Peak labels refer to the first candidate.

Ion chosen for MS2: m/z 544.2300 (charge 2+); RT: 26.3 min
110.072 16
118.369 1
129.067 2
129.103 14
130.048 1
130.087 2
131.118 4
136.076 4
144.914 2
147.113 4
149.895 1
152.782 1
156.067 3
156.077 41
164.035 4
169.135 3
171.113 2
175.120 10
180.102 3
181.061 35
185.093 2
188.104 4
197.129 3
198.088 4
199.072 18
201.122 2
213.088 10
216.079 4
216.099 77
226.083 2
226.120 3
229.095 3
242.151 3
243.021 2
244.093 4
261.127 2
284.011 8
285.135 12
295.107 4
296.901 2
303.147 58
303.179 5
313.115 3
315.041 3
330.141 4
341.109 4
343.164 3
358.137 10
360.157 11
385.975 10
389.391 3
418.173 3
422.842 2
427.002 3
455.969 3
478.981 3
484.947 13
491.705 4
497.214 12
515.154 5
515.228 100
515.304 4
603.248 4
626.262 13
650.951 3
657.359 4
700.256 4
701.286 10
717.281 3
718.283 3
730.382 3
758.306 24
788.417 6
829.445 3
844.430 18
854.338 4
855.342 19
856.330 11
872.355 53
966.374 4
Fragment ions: {"515.228": "y4", "216.099": "b2", "303.147": "y2", "872.355": "y8", "156.077": "y1", "758.306": "y7", "199.072": "b2-NH3", "110.072": "immonium H", "626.262": "y5-H2O", "497.214": "y4-H2O", "285.135": "y2-H2O", "360.157": "internal PDF", "701.286": "y6", "213.088": "internal PD", "358.137": "internal NGGE", "188.104": "a2", "330.141": "b3", "244.093": "internal GGE", "854.338": "y8-H2O", "198.088": "b2-H2O", "491.705": "y9-H2O 2+", "418.173": "y3", "313.115": "b3-NH3", "229.095": "internal NGG", "226.083": "internal GGE-H2O", "185.093": "internal PD-CO"}
Best candidate: SQNGGEPDFH (confidence 0.99)
Modifications: none
Monoisotopic mass: 1086.4367 Da
Error: +8.1 ppm
Backbone bonds with an ion: 7 of 9
Protein: Signal transducer and activator of transcription 1-alpha/beta (STAT1, P42224)
Residues: 620-629
Taxon: Homo sapiens
Measured neutral mass: 1086.445 Da
Order not fixed by the main ion series: S1-Q2, G5-E6

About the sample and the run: Sample origin: Homo sapiens. Fragmentation mode: HCD.